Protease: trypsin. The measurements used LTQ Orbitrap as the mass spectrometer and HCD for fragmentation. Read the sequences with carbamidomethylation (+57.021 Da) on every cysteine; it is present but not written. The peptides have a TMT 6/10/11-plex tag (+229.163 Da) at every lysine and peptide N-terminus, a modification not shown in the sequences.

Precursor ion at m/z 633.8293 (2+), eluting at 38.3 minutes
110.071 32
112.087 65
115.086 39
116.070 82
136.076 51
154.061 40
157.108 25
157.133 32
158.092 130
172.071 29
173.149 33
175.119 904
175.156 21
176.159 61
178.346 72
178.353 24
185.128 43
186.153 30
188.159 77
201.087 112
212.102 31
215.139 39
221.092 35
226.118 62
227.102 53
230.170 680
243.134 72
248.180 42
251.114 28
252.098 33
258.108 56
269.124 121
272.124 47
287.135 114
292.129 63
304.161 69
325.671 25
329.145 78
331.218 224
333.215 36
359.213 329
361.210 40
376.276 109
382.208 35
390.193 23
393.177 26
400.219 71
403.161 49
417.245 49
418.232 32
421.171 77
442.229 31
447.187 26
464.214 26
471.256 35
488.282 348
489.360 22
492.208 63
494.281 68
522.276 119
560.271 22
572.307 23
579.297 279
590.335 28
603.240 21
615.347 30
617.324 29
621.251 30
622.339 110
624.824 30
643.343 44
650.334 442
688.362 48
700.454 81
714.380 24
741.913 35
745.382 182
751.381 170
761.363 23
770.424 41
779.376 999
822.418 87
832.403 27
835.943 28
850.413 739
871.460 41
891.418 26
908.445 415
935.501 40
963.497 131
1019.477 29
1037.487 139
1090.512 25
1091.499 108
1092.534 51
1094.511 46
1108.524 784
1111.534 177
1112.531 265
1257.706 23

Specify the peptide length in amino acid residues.
Its length is 9 residues.

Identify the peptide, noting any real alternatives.
EYGAEALER, secure

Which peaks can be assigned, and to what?
Imm-R-NH3 112.09
Imm-Y 136.08
y1-H2O 157.11
int(AL-CO) 157.13
y1-NH3 158.09
y1 175.12
int(AL) 185.13
int(AE) 201.09
int(LE-CO) 215.14
int(YG) 221.09
tag ion 230.17
int(LE) 243.13
int(GAE) 258.11
int(AEA) 272.12
y2-NH3 287.14
int(YGA) 292.13
y2 304.16
int(GAEA) 329.15
a1 331.22
b1 359.21
y3-NH3 400.22
y3 417.25
int(YGAE) 421.17
y4-NH3 471.26
y4 488.28
a2 494.28
b2 522.28
b3 579.30
y5 617.32
a4 622.34
parent-H2O^2+ 624.82
b4 650.33
y6 688.36
y7 745.38
a5 751.38
b5-H2O 761.36
b5 779.38
a6 822.42
b6-H2O 832.40
b6 850.41
y8-NH3 891.42
y8 908.45
a7 935.50
b7 963.50
b8 1092.53

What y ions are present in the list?
y1, y2, y3, y4, y5, y6, y7 and y8.

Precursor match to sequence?
Calculated m/z: 633.8300; error: -1.1 ppm.

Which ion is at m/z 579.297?
The ion observed at m/z 579.297 is b3. It represents the first 3 residues (EYG), charge 1+.

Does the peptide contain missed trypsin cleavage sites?
Zero missed sites.